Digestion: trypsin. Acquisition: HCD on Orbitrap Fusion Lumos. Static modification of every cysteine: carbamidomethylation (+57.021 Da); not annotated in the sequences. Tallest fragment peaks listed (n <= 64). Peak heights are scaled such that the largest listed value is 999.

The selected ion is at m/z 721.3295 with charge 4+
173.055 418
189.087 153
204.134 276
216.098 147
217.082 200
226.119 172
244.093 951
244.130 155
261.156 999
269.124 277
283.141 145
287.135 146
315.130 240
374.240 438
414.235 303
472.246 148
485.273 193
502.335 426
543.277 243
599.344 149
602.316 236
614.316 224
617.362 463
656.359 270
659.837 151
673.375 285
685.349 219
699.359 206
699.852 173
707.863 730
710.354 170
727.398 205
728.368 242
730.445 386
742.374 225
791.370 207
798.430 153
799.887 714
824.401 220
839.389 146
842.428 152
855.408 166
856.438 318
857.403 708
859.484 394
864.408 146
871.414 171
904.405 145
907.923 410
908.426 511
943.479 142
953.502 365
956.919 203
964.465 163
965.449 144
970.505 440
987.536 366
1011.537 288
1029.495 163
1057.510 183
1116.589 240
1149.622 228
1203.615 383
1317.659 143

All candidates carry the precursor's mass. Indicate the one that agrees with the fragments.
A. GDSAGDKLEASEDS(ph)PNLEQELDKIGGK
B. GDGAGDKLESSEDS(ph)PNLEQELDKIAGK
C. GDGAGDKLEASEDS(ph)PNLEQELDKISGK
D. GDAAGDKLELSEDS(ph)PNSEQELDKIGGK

D, which is GDAAGDKLELSEDS(ph)PNSEQELDKIGGK. b and y ions that find a matching peak: 10 for A, 2 for B, 2 for C and 21 for D.

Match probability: 99%
Assigned peaks: b(2) at 173.055, internal SE-CO at 189.087, y(2) at 204.134, a(3) at 216.098, internal SE at 217.082, b(3) at 244.093, y(3)-NH3 at 244.130, y(3) at 261.156, a(4) at 287.135, b(4) at 315.130, y(4) at 374.240, internal GDKL at 414.235, y(13)+++ at 472.246, y(9)-H2O++ at 485.273, y(5) at 502.335, y(6)-H2O at 599.344, y(11)++ at 602.316, y(6) at 617.362, y(13)++ at 707.863, b(8)-H2O at 710.354, y(7) at 730.445, y(14)-H3PO4++ at 742.374, y(14)++ at 791.370, y(15)-H3PO4++ at 799.887, b(9)-H2O at 839.389, b(9) at 857.403, y(8) at 859.484, y(16)-H3PO4++ at 864.408, y(17)-H3PO4++ at 907.923, y(17)-H3PO4++ 13C at 908.426, y(17)++ at 956.919, y(18)-H3PO4++ at 964.465, y(9) at 987.536, b(11) at 1057.510, y(10) at 1116.589, y(11) at 1203.615, y(12) at 1317.659